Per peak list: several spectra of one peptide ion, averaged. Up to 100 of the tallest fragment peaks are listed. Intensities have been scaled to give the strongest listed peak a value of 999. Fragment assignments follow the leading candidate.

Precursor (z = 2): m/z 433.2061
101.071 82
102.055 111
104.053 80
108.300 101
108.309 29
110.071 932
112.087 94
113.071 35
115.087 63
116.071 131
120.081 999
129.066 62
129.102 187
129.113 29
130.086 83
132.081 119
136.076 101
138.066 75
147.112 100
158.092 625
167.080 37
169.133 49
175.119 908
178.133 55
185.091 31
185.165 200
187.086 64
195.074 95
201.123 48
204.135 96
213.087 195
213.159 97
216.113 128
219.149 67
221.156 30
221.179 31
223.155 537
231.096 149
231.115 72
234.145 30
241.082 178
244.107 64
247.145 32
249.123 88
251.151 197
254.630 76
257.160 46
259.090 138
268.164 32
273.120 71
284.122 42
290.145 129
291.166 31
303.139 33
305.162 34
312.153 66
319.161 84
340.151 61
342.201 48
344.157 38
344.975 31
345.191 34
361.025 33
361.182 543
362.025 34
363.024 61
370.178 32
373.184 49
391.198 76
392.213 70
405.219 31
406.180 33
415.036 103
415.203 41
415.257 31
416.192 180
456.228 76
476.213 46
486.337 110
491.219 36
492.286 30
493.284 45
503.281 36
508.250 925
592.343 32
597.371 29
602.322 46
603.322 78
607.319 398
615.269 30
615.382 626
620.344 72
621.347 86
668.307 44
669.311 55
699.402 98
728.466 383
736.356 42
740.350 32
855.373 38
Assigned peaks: 120.08 [Imm-F], 508.25 [y4], 175.12 [y1], 158.09 [y1-NH3], 361.18 [y3], 607.32 [y5], 241.08 [b2-H2O], 231.10 [a2], 259.09 [b2], 290.15 [y2], 102.06 [a1], 112.09 [Imm-R-NH3], 254.63 [y4++], 273.12 [y2-NH3], 219.15 [int VF-CO], 340.15 [b3-H2O], 736.36 [y6], 344.16 [y3-NH3], 491.22 [y4-NH3], 247.15 [int VF], 129.11 [Imm-R]
Best hit: EEVFADR
Assignment confidence: high
Modifications: none; Share of listed intensity explained: 43%; Cleavages seen: 6 of 6; Organism: Escherichia coli

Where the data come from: organism=Escherichia coli. Frag. method: HCD.